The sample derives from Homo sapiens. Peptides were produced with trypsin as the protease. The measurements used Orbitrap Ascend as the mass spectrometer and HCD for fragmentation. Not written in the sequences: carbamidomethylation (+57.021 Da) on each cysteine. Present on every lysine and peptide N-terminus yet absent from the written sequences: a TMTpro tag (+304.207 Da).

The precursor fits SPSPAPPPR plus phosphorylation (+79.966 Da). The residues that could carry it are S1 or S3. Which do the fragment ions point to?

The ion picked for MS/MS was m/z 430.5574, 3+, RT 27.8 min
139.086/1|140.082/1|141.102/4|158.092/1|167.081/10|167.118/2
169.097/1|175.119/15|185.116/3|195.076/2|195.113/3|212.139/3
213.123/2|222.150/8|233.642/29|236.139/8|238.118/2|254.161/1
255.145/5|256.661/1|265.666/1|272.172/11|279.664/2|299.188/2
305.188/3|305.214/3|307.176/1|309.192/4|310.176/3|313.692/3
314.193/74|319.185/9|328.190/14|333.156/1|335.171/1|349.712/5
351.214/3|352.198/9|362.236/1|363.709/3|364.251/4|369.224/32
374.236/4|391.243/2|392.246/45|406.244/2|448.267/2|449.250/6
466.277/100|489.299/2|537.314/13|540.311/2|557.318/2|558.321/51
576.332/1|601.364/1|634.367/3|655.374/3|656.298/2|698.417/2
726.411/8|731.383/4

The peptide is SPS[+79.9663]PAPPPR, with the modification on S3. Fits S3, not S1: b1 at 392.246 and b2 at 489.299.

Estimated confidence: 0.98
Assignments: y1 = 175.119, y2 = 272.172, y3 = 369.224, y3^2 = 185.116, y4 = 466.277, y4^2 = 233.642, y5 = 537.314, y6 = 634.367, b1 = 392.246, b2 = 489.299, b3 = 656.298, y1-17 = 158.092, y2-18 = 254.161, y2-17 = 255.145, y3-18 = 351.214, y3-17 = 352.198, y4-18 = 448.267, y4-17 = 449.250, b3-98 = 558.321, b4-98 = 655.374, b5-98 = 726.411, a1 = 364.251, internal PA-28 = 141.102, internal PP-28 = 167.118, internal PA = 169.097, internal PP = 195.113, whole tag = 305.214